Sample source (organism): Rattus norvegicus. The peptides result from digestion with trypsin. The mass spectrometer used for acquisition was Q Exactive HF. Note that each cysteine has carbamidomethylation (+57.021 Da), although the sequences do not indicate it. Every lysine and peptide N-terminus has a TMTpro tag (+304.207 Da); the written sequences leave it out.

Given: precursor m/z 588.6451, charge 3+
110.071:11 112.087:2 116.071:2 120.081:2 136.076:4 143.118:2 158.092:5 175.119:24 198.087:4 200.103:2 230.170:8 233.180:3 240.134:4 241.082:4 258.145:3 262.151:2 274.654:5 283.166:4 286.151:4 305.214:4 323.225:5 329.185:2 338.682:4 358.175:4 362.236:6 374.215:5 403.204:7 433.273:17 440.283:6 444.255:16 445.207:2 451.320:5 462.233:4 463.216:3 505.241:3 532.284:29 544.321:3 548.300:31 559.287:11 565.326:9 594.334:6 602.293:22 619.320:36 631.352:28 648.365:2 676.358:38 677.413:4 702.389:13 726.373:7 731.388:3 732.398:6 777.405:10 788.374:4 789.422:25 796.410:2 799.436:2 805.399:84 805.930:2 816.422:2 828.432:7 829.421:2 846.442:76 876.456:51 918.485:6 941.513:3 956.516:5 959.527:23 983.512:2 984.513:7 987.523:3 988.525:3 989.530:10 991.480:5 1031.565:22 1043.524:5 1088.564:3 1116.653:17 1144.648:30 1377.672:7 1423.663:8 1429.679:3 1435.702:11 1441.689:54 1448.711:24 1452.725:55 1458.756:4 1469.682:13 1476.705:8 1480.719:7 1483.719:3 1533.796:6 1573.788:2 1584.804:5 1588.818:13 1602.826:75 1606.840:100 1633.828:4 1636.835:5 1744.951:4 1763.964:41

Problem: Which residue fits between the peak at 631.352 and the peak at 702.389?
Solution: The peaks are 71.037 apart, matching alanine (A) with residue mass 71.037.

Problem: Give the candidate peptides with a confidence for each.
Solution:
* GADQEIGSAVSAAQR: 0.99

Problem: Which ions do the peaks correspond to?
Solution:
- 805.399: b5
- 846.442: y9
- 676.358: b4
- 548.300: b3
- 532.284: y5
- 631.352: y6
- 789.422: y8
- 175.119: y1
- 959.527: y10
- 433.273: b2
- 702.389: y7
- 777.405: a5
- 828.432: y9-H2O
- 918.485: b6
- 362.236: b1
- 158.092: y1-NH3
- 374.215: y3
- 305.214: cleaved tag
- 286.151: y2-NH3
- 240.134: int(IGS-H2O)
- 788.374: b5-NH3
- 941.513: y10-H2O
- 258.145: int(IGS)
- 1088.564: y11
- 648.365: a4
- 829.421: y9-NH3
- 329.185: int(IGSA)
- 112.087: imm(R-NH3)

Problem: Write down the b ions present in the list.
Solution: b1, b2, b3, b4, b5 and b6.